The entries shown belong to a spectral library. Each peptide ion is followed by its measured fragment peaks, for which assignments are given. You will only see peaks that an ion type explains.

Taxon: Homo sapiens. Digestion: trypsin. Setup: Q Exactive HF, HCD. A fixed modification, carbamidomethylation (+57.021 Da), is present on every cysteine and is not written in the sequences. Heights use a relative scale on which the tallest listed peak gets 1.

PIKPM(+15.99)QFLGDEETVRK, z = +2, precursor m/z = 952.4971
147.113 ... 0.12 (y1+)
183.149 ... 0.47 (a2+)
211.144 ... 0.33 (b2+)
339.237 ... 0.22 (b3+)
632.372 ... 0.07 (y5+)
751.382 ... 0.34 (y13-CH4SO++)
751.882 ... 0.35 (y13-CH4SO++ iso1)
761.414 ... 0.33 (y6+)
783.384 ... 0.47 (y13++)
815.432 ... 0.21 (y14-CH4SO++)
815.936 ... 0.31 (y14-CH4SO++ iso1)
847.440 ... 0.24 (y14++)
920.500 ... 0.23 (parent-CH4SO++)
921.004 ... 0.40 (parent-CH4SO++ iso1)
933.463 ... 0.34 (y8+)
1193.606 ... 0.17 (y10+)
1321.671 ... 0.19 (y11+)
1501.764 ... 1.00 (y13-CH4SO+)
1565.768 ... 0.57 (y13+)
Estimated confidence: 95%

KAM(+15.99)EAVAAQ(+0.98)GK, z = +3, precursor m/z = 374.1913
84.045 ... 0.19 (immonium E-H2O)
84.081 ... 0.93 (immonium K-NH3)
101.108 ... 0.10 (a1+)
102.055 ... 0.29 (immonium E)
129.102 ... 0.30 (y1-H2O+)
130.086 ... 0.13 (y1-NH3+)
147.112 ... 0.15 (y1+)
186.123 ... 0.18 (y2-H2O+)
200.140 ... 0.03 (b2+)
204.134 ... 1.00 (y2+)
238.612 ... 0.09 (b4++)
242.149 ... 0.05 (int(AVA))
258.107 ... 0.03 (int(AQ(+0.98)G))
274.130 ... 0.06 (b5++)
283.175 ... 0.10 (b3-CH4SO+)
315.165 ... 0.56 (y3-H2O+)
330.111 ... 0.03 (int(AM(+15.99)E-H2O))
333.176 ... 0.36 (y3+)
347.174 ... 0.18 (b3+)
348.121 ... 0.26 (int(AM(+15.99)E))
404.213 ... 0.44 (y4+)
412.216 ... 0.05 (b4-CH4SO+)
419.158 ... 0.06 (int(AM(+15.99)EA))
458.204 ... 0.06 (b4-H2O+)
475.250 ... 0.35 (y5+)
483.254 ... 0.07 (b5-CH4SO+)
519.256 ... 0.07 (a5+)
529.241 ... 0.03 (b5-H2O+)
547.252 ... 0.24 (b5+)
574.321 ... 0.10 (y6+)
646.320 ... 0.12 (b6+)
Estimated confidence: 99%